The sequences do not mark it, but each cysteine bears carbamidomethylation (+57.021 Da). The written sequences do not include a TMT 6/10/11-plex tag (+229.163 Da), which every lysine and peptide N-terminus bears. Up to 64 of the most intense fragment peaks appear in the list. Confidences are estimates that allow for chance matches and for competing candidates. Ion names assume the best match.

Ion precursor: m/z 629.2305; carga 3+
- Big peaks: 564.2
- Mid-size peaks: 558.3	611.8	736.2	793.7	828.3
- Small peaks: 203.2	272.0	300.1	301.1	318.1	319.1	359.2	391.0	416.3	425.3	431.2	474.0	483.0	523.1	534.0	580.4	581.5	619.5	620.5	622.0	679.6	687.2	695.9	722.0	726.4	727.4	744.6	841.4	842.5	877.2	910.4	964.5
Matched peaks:
y2-H3PO4: 203.2
y2: 301.1
y3-H3PO4: 318.1
b1: 359.2
y4-H3PO4: 431.2
y8(2+): 523.1
b8(2+): 622.0
b9(2+): 679.6
b10-H3PO4(2+): 687.2
b4: 726.4
b10(2+): 736.2
b11-H3PO4(2+): 744.6
b11(2+): 793.7
b12-H3PO4(2+): 828.3
b5: 841.4
b5 13C: 842.5
b12(2+): 877.2
b6-H3PO4: 910.4
Possible sequences:
1) EFGYDS[Phospho]PHDLDS[Phospho]D, very high, 99%
Molecular formula: C72[13C]4H107N16[15N]O35P2 | Matched intensity: 38% | Source protein: Probable RNA polymerase II nuclear localization protein SLC7A6OS (SLC7A6OS, Q96CW6) | Position in protein: 297-309 | Taxon: Homo sapiens | Observed mass: 1884.670 Da

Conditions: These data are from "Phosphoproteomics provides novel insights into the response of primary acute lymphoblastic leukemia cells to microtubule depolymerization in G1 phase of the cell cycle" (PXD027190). Sample species: Homo sapiens. The sample: strain: ALL-5 primary acute lymphoblastic leukemia cells; material: cells (G1 phase, elutriated); health: acute lymphoblastic leukemia; medium: Iscove's Modified Dulbecco's Medium with supplements; extract: phosphopeptide enriched (TiO2 and Fe-NTA). Cleaved with trypsin. MS/MS acquired on Orbitrap Fusion Lumos. Fragment masses are of low resolution, good to about 0.5 m/z.